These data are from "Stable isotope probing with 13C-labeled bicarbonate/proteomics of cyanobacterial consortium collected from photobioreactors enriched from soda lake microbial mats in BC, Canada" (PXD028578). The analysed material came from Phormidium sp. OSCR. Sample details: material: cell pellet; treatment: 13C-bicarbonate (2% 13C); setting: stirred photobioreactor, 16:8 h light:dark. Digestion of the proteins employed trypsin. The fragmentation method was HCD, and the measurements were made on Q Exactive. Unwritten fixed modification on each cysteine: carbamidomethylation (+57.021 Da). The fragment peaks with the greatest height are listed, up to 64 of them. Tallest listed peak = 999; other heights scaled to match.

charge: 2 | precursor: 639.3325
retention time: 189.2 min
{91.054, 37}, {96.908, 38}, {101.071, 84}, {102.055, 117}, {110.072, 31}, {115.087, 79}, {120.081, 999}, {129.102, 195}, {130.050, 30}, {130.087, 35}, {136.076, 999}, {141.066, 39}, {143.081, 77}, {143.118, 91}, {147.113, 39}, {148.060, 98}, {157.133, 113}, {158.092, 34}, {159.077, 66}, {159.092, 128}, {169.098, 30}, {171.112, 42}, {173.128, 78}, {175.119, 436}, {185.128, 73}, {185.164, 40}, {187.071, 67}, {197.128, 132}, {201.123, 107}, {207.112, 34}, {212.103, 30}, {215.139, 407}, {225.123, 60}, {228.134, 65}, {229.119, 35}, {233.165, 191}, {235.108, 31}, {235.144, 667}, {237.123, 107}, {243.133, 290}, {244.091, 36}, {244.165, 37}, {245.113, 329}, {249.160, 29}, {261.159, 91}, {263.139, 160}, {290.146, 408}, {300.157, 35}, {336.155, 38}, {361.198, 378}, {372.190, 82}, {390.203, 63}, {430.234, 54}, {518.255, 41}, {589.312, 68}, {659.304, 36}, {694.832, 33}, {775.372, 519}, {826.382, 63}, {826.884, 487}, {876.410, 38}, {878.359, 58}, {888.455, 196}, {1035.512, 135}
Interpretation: ELFLGEIDWR (0.99)
Chemical formula: C60H88N14O17 | Monoisotopic mass: 1276.6452 Da | Matched intensity: 48%
Fragment annotation: 175.119 -> y1, 361.198 -> y2, 589.312 -> y4, 775.372 -> y6, 888.455 -> y7, 1035.512 -> y8, 243.133 -> b2, 390.203 -> b3, 158.092 -> y1-NH3, 225.123 -> b2-H2O, 372.190 -> b3-H2O, 102.055 -> a1, 215.139 -> a2, 143.118 -> internal-LG-CO, 159.077 -> internal-GE-CO, 171.112 -> internal-LG, 187.071 -> internal-GE, 201.123 -> internal-ID-CO, 229.119 -> internal-ID, 233.165 -> internal-LF-CO, 261.159 -> internal-LF, 300.157 -> internal-LGE, 120.081 -> immonium F, 159.092 -> immonium W